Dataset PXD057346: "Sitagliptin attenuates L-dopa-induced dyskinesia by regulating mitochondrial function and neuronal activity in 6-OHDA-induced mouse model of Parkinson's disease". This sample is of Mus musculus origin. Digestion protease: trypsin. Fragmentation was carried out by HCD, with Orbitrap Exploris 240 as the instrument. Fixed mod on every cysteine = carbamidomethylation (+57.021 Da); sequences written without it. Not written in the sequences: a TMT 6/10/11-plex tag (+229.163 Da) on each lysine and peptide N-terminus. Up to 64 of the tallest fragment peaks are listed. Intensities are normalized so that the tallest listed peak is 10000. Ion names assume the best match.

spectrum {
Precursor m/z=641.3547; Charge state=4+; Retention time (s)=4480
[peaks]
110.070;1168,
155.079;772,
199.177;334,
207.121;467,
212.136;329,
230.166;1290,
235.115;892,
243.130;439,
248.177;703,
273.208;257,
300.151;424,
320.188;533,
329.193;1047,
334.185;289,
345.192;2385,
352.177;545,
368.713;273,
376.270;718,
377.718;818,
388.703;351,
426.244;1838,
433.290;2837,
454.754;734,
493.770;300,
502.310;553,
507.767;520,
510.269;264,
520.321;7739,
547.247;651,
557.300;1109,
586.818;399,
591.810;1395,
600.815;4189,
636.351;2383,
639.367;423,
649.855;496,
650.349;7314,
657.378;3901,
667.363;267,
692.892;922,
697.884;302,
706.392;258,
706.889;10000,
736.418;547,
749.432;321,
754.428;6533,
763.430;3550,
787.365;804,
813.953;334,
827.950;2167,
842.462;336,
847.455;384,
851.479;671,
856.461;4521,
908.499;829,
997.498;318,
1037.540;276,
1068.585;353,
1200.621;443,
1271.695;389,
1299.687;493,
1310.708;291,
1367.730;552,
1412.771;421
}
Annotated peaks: 376.27 [y1], 433.29 [y2], 520.32 [y3], 657.38 [y4], 329.19 [y4^2+], 754.43 [y5], 377.72 [y5^2+], 851.48 [y6], 426.24 [y6^2+], 908.50 [y7], 454.75 [y7^2+], 1037.54 [y8], 345.19 [b1], 547.25 [b3], 352.18 [b4^2+], 507.77 [b7^2+], 557.30 [b8^2+], 1200.62 [b9], 600.82 [b9^2+], 1299.69 [b10], 650.35 [b10^2+], 1412.77 [b11], 706.89 [b11^2+], 763.43 [b12^2+], 827.95 [b13^2+], 856.46 [b14^2+], 502.31 [y3-H2O], 639.37 [y4-H2O], 320.19 [y4-H2O^2+], 736.42 [y5-H2O], 368.71 [y5-H2O^2+], 510.27 [y8-H2O^2+], 787.37 [b5-NH3], 997.50 [b7-NH3], 591.81 [b9-H2O^2+], 697.88 [b11-H2O^2+], 847.46 [b14-H2O^2+], 1271.70 [a10], 155.08 [int. GP], 207.12 [int. PH-CO], 235.12 [int. PH], 243.13 [int. LE], 300.15 [int. LEG], 110.07 [imm(H)], 230.17 [whole tag]
Likeliest peptide: N(+0.98)SDRTPLVSVLLEGPPHSGK, 99%
Precursor error: -12.6 ppm | Share of listed intensity explained: 89% | Bonds covered: 16 of 19 | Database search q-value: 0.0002 | Source protein: Vesicle-fusing ATPase (Nsf, P46460) | Order taken from the database: S2-D3, T5-L7